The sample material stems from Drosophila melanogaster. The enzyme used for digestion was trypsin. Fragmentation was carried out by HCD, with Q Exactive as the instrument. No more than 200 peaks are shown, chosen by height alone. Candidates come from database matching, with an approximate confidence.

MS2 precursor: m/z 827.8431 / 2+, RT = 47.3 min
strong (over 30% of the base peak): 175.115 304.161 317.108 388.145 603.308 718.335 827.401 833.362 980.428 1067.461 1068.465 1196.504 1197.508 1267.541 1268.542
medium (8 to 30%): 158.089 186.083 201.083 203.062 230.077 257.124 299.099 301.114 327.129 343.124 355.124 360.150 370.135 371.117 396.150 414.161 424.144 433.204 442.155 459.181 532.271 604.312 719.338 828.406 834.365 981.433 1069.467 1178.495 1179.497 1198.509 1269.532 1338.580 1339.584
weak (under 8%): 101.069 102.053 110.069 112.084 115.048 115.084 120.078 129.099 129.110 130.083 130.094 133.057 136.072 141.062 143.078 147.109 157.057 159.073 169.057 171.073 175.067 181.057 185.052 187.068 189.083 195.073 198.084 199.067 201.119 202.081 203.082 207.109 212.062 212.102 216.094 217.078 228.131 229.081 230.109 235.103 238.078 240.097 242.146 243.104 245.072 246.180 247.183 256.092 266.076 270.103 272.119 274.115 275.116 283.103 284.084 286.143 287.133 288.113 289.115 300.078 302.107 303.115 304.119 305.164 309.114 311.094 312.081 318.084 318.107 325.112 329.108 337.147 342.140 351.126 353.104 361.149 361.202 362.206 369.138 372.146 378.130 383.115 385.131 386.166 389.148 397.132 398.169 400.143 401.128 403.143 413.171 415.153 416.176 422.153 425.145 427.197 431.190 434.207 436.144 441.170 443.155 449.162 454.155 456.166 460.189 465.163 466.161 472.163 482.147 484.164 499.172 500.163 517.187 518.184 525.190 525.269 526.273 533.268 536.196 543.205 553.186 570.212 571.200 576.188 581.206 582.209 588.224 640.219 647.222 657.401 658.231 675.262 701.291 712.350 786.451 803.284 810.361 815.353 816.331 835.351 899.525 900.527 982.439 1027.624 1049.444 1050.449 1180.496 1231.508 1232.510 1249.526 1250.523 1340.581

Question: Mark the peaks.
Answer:
304.161 → y2
433.204 → y3
532.271 → y4
603.308 → y5
718.335 → y6
833.362 → y7
980.428 → y8
1067.461 → y9
1196.504 → y10
1267.541 → y11
1338.580 → y12
317.108 → b3
388.145 → b4
459.181 → b5
588.224 → b6
675.262 → b7
287.133 → y2-17
416.176 → y3-17
815.353 → y7-18
816.331 → y7-17
1049.444 → y9-18
1178.495 → y10-18
1249.526 → y11-18
185.052 → b2-18
299.099 → b3-18
370.135 → b4-18
371.117 → b4-17
441.170 → b5-18
442.155 → b5-17
570.212 → b6-18
571.200 → b6-17
658.231 → b7-17
289.115 → a3
360.150 → a4
431.190 → a5
202.081 → internal DN-28
230.077 → internal DN
257.124 → internal NAA
301.114 → internal DNA
378.130 → internal FDD
386.166 → internal NAAE
449.162 → internal FDDA
465.163 → internal SFDD
120.078 → F immonium
305.164 → y2 M+1
389.148 → b4 M+1
434.207 → y3 M+1
443.155 → b5-17 M+1
460.189 → b5 M+1
604.312 → y5 M+1
719.338 → y6 M+1
834.365 → y7 M+1
981.433 → y8 M+1
982.439 → y8 M+2
1050.449 → y9-18 M+1
1068.465 → y9 M+1
1069.467 → y9 M+2
1179.497 → y10-18 M+1
1180.496 → y10-18 M+2
1197.508 → y10 M+1
1198.509 → y10 M+2
1250.523 → y11-18 M+1
1268.542 → y11 M+1
1339.584 → y12 M+1
1340.581 → y12 M+2

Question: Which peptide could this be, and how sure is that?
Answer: SDNAAESFDDAVEER
Confidence: 0.99